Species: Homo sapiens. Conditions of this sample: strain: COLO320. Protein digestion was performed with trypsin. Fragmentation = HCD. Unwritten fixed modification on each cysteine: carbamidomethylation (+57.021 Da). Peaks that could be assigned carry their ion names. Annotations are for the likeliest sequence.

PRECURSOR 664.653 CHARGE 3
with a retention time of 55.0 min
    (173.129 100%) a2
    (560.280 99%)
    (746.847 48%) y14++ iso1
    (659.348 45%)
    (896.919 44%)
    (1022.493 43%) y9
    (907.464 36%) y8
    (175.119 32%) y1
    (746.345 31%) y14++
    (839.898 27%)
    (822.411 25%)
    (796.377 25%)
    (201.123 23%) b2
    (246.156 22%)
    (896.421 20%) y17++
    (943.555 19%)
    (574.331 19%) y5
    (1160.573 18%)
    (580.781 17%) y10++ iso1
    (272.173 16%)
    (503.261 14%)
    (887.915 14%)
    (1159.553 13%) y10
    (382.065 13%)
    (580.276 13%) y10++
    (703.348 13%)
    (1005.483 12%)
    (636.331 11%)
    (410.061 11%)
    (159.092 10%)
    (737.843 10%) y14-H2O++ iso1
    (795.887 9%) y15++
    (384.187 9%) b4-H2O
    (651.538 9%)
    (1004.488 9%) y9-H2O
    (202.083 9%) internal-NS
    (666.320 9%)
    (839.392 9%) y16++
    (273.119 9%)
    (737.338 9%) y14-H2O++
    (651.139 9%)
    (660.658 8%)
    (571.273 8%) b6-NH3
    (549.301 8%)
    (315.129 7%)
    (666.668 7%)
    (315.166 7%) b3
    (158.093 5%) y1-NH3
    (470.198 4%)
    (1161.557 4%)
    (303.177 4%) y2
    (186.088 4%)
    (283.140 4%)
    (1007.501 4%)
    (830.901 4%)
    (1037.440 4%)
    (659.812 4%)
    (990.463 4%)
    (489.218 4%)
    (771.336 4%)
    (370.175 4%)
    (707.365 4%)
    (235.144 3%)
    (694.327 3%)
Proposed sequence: SLNSVSSSAHN[Deamidated]GFEGTIQR
Match confidence: 99%
PTMs: deamidation on N11 | Share of listed intensity explained: 46% | Backbone bonds with an ion: 10 of 18 | Source protein: Circadian locomoter output cycles protein kaput (CLOCK, O15516) | Residues: 221-239 | Protein's organism: Homo sapiens | Neutral mass: 1990.937 Da | Residues the ladder does not order: S1-L2, S6-A9, G12-E14, G15-I17